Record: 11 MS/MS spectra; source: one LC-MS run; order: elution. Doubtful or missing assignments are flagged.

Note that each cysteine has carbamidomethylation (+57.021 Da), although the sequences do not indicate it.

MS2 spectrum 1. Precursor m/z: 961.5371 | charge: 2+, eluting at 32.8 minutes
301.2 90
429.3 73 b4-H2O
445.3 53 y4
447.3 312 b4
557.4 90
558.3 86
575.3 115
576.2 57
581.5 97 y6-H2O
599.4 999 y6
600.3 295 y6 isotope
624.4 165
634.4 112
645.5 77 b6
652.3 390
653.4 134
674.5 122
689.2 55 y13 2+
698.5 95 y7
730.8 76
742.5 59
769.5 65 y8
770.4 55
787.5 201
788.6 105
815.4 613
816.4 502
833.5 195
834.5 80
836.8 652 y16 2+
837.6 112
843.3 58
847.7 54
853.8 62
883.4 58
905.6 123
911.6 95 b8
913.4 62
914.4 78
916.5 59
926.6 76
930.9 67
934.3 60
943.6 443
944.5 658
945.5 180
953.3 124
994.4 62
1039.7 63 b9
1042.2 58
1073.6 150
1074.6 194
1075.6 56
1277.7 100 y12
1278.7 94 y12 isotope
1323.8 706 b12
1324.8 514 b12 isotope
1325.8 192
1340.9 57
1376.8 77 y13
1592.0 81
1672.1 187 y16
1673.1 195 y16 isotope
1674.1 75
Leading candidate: HIPVVVHEQNAVPGLANK (99%)
Theoretical neutral mass: 1921.0534 Da | Bonds covered: 10 of 17 | Protein: UDP-N-acetylglucosamine--N-acetylmuramyl-(pentapeptide) pyrophosphoryl-undecaprenol N-acetylglucosamine transferase (murG, U1F9J0)

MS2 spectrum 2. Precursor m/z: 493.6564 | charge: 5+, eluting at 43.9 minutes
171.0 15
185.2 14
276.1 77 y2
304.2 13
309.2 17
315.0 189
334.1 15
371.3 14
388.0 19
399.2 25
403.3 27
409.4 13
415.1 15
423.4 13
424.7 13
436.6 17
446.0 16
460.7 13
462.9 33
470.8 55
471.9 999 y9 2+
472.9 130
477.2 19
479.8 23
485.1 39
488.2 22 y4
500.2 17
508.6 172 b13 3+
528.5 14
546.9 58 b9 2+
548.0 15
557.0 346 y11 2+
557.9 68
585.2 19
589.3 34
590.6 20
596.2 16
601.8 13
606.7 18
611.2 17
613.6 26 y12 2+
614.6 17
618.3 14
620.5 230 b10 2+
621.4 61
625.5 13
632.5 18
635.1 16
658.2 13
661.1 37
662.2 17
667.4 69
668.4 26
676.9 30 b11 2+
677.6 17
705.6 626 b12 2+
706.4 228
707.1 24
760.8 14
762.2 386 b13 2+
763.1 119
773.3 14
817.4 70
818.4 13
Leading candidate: RLGDDEKDYFLGLPATGKPDTR (90%)
Theoretical neutral mass: 2463.2394 Da | Bonds covered: 7 of 21 | Protein: NADH-quinone oxidoreductase subunit I (nuoI, U1EXG8)

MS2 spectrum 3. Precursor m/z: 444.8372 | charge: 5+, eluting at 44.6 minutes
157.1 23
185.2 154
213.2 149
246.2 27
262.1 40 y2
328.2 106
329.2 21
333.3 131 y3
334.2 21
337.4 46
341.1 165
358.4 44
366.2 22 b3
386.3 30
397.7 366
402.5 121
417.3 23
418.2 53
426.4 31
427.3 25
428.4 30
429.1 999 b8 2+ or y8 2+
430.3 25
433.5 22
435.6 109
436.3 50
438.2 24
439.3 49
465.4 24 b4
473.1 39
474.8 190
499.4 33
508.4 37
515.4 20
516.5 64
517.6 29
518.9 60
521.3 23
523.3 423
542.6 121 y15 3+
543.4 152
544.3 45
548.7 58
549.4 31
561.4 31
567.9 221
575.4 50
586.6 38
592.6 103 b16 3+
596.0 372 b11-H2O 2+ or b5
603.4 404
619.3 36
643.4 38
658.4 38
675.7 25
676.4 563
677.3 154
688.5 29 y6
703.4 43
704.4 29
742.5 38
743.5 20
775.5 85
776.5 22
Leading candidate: MPHVMFGGLTHRPAIELASR (99%)
Theoretical neutral mass: 2219.1456 Da | Bonds covered: 7 of 19 | Protein: Adenosylmethionine-8-amino-7-oxononanoate aminotransferase (bioA, A0A9X5R1Q5)

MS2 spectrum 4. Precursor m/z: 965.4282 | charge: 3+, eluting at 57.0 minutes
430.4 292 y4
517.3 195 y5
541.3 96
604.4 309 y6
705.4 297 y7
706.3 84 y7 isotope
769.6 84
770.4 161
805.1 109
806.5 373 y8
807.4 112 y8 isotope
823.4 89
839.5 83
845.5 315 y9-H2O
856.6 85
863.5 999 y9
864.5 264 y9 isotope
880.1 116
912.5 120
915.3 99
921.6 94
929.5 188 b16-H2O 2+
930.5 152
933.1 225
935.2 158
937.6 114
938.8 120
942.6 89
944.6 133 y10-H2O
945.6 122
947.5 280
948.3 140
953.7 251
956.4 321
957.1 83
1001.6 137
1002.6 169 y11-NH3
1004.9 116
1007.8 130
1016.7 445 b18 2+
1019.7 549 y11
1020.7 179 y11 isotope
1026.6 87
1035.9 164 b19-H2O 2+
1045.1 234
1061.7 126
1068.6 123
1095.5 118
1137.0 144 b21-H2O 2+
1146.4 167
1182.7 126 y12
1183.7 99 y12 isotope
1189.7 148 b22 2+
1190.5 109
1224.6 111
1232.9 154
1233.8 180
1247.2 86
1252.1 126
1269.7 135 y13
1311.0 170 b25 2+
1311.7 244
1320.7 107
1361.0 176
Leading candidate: SMNSHMTMDWM(ox)AVSSYGVGTTSSGVVR (75%); or SMNSHMTM(ox)DWMAVSSYGVGTTSSGVVR (15%); or SM(ox)NSHMTMDWMAVSSYGVGTTSSGVVR (5%)
The doubt is over which residue is modified.
Protein: Hypoxanthine phosphoribosyltransferase (H641_05175, U1GFA0)

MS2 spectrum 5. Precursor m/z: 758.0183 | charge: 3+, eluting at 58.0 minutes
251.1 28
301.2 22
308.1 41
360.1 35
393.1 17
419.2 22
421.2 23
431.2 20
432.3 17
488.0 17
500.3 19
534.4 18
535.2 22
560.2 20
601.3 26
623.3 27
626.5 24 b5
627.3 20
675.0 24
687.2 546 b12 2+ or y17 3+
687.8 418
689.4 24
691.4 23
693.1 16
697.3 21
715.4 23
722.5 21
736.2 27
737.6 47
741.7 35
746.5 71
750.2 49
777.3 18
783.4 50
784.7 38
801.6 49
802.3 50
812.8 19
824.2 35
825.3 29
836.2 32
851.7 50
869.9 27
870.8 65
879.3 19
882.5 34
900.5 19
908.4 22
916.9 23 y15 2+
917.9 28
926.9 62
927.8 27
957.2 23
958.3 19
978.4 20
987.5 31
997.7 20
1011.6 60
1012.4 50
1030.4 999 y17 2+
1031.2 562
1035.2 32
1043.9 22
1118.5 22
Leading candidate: NVPEWFEGGQMPLHM(ox)QMPK (45%); or NVPEWFEGGQMPLHMQM(ox)PK (40%)
The doubt is over which residue is modified.
Protein: Large ribosomal subunit protein uL15 (rplO, U1GDN6)

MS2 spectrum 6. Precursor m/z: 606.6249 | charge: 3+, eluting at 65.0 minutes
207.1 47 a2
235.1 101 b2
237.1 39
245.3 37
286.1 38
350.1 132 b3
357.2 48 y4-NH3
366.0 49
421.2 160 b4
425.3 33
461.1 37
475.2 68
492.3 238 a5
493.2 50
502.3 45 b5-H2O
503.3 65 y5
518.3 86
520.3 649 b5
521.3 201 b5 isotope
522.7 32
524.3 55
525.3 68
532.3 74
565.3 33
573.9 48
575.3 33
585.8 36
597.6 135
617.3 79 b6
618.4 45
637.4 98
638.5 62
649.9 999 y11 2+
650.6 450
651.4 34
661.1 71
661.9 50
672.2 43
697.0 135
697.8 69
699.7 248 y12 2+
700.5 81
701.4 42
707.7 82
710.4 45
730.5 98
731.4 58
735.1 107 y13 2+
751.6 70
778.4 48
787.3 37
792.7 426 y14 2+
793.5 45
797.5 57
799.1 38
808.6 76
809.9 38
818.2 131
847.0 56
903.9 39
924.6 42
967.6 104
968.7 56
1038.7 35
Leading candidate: YADAVPWDFLHEAAGR (90%)
Theoretical neutral mass: 1816.8533 Da | Bonds covered: 6 of 15 | Protein: Putative ABC transporter (H641_08038, U1F827)

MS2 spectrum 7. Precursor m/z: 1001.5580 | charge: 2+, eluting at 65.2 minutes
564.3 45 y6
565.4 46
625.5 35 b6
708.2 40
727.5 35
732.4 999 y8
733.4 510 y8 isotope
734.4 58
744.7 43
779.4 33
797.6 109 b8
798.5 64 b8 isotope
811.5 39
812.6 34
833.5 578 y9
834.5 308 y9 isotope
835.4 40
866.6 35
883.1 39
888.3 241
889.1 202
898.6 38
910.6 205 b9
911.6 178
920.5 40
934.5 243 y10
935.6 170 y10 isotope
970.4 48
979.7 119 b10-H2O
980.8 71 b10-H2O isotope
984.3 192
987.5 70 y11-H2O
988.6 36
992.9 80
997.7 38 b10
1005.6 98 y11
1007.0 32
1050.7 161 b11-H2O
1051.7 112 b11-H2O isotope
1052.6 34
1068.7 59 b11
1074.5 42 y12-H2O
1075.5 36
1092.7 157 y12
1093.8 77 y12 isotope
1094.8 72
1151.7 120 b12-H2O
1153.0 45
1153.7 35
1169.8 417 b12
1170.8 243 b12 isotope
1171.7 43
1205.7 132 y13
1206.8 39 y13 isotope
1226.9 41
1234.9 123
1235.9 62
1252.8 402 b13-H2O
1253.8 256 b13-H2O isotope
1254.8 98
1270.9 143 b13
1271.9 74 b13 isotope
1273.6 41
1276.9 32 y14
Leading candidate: VAELIVTALSATTPATTASGK (90%)
Theoretical neutral mass: 2001.0994 Da | Bonds covered: 9 of 20 | Protein: Serine hydroxymethyltransferase (glyA, U1FBK2)

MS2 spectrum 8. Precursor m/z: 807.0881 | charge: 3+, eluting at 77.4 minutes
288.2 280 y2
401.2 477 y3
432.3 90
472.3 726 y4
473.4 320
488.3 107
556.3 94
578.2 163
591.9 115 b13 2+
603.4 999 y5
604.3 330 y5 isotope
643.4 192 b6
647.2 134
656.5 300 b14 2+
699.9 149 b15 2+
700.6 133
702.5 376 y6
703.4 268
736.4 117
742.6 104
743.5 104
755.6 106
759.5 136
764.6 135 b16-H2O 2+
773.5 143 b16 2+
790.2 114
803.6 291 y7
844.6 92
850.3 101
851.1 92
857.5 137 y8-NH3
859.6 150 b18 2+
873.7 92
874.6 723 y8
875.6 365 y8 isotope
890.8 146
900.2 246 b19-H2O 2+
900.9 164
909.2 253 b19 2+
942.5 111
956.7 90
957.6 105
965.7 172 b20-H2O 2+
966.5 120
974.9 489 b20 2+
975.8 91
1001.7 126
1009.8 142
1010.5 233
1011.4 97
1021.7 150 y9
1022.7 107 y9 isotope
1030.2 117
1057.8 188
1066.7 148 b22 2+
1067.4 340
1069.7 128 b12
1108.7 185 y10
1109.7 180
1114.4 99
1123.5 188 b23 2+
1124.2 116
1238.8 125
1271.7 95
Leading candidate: SM(ox)TGHLLGGAGALESFATVMALLR (98%)
Theoretical neutral mass: 2418.2399 Da | Bonds covered: 13 of 23

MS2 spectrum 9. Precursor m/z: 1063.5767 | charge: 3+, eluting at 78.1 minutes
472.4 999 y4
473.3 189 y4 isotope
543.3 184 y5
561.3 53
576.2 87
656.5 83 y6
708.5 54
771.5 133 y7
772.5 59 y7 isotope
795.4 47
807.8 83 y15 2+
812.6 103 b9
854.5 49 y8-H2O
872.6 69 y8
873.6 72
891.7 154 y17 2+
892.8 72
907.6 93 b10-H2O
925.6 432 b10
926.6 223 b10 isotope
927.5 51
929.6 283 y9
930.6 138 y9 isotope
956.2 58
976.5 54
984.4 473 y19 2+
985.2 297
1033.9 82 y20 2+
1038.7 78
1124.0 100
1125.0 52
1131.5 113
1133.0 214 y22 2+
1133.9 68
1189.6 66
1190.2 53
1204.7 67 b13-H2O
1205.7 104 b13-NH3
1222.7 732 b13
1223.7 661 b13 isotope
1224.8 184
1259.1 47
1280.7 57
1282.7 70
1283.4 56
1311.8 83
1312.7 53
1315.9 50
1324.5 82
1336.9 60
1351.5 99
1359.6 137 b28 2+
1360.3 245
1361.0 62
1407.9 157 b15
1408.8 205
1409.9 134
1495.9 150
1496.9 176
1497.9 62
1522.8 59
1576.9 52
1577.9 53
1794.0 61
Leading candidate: GAPVTTVGELPTVGQPAPIFDLVGTDLAPVTR (90%)
Theoretical neutral mass: 3187.7129 Da | Bonds covered: 12 of 31 | Protein: Thiol peroxidase (tpx, A0A9X5LTQ6)

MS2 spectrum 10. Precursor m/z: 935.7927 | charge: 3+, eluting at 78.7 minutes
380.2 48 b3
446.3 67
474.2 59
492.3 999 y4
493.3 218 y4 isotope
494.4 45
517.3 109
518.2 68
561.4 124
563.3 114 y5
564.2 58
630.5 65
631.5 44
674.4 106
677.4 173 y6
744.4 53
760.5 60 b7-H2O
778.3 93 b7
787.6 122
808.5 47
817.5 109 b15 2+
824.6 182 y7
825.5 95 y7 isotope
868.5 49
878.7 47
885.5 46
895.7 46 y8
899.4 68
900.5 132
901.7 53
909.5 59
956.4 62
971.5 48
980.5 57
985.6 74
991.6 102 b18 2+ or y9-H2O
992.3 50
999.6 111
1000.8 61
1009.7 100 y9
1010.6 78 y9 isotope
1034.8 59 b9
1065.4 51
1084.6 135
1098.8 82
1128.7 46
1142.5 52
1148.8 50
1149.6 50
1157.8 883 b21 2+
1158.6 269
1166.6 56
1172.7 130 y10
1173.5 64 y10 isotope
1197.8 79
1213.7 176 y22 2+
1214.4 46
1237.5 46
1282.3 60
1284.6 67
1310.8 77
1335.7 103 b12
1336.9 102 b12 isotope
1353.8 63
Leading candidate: FMTPGMIQQMAVGQLYNAFNAPTFK (90%)
Theoretical neutral mass: 2804.3488 Da | Bonds covered: 11 of 24

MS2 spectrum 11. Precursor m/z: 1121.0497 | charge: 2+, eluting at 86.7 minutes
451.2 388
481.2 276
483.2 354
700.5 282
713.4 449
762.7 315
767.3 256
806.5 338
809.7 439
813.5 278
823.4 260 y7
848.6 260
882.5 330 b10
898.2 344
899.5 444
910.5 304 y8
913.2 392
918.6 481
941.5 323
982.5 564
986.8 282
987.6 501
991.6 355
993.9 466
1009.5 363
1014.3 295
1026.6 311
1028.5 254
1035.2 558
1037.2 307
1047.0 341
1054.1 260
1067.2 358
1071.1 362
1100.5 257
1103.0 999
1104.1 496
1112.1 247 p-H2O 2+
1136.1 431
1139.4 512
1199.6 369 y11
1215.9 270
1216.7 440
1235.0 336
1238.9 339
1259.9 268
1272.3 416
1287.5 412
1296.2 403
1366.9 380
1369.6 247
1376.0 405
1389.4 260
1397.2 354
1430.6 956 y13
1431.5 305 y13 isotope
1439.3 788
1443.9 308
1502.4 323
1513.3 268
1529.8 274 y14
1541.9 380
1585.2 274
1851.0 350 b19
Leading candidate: AQALGATVVACSDSSGYVIDEK (90%)
Theoretical neutral mass: 2240.0631 Da | Bonds covered: 7 of 21

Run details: Species of origin: Cutibacterium granulosum DSM 20700. Digestion: trypsin. MS/MS on Orbitrap Fusion Lumos, fragmentation by CID. Fragment m/z values are accurate only to about 0.5.